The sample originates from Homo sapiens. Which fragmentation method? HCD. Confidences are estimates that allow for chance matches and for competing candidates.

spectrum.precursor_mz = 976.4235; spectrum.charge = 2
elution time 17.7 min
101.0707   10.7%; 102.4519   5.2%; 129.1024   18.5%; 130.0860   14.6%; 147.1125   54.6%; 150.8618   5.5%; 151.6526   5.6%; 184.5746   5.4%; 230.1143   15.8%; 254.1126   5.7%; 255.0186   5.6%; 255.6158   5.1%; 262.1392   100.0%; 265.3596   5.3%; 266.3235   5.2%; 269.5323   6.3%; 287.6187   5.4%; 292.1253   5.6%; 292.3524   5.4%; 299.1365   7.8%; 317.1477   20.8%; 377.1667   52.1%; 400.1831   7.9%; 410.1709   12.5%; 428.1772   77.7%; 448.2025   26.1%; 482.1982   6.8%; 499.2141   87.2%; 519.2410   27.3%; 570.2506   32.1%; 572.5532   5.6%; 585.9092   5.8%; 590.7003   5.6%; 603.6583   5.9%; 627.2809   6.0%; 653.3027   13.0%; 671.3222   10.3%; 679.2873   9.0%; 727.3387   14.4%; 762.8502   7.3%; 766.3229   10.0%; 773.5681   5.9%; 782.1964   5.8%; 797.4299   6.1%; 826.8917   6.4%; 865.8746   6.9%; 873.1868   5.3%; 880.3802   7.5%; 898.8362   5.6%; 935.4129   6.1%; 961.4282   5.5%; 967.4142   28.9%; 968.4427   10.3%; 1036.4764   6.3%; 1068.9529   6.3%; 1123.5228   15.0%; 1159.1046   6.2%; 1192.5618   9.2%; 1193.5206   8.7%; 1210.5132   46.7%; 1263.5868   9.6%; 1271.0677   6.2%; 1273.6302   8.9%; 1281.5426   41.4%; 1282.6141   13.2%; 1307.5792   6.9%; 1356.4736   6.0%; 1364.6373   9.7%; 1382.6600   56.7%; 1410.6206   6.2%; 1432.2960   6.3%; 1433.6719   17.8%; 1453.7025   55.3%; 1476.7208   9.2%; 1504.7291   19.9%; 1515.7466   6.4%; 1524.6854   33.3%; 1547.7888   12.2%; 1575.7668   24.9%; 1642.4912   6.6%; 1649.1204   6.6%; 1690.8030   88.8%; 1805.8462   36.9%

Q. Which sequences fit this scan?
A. (pyro)-QSTQAATASSRNSC(cam)AADDK [firm, 99%]

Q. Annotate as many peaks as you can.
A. immonium Q (101.0707) | y(1)-H2O (129.1024) | y(1)-NH3 (130.0860) | y(1) (147.1125) | int TQ (230.1143) | y(2) (262.1392) | int STQ-H2O (299.1365) | int STQ (317.1477) | y(3) (377.1667) | a(4) (400.1831) | b(4)-H2O (410.1709) | b(4) (428.1772) | y(4) (448.2025) | b(5) (499.2141) | y(5) (519.2410) | b(6) (570.2506) | precursor-H2O 2+ (967.4142) | y(11) (1210.5132) | y(12) (1281.5426)

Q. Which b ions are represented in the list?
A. b4, b5 and b6.

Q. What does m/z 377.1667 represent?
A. The peak at m/z 377.1667 is the ion y(3), which here means the last 3 residues (DDK), charge 1+.